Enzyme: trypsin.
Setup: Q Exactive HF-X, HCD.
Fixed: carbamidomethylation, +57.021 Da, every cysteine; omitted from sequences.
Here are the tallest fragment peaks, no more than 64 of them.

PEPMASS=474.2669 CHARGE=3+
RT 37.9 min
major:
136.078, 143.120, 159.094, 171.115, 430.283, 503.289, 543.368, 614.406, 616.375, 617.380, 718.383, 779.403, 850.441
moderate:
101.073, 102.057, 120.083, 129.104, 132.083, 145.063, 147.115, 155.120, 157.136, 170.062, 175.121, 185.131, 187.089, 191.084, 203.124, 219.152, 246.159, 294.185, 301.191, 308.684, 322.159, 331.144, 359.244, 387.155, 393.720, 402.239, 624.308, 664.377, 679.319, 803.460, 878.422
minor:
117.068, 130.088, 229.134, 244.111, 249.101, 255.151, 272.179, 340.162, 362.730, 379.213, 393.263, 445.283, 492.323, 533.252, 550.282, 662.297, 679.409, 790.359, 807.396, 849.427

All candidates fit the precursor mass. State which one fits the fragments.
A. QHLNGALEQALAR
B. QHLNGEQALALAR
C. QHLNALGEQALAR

B, i.e. QHLNGEQALALAR. Per candidate, the matched b and y ions number 6 for A, 11 for B and 5 for C.

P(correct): 0.99
Peak labels:
  175.121 y1
  246.159 y2
  359.244 y3
  430.283 y4
  543.368 y5
  614.406 y6
  379.213 b3
  550.282 b5
  679.319 b6
  340.162 b6²⁺
  878.422 b8
  229.134 y2-NH3
  249.101 b2-NH3
  533.252 b5-NH3
  662.297 b6-NH3
  790.359 b7-NH3
  101.073 a1
  102.057 immonium E
Probably co-isolated: SGWITTGPK/2 at m/z 473.76, with b2 145.063, y1 147.115, y3 301.191, b3 331.144, y4 402.239, y5 503.289, y6 616.375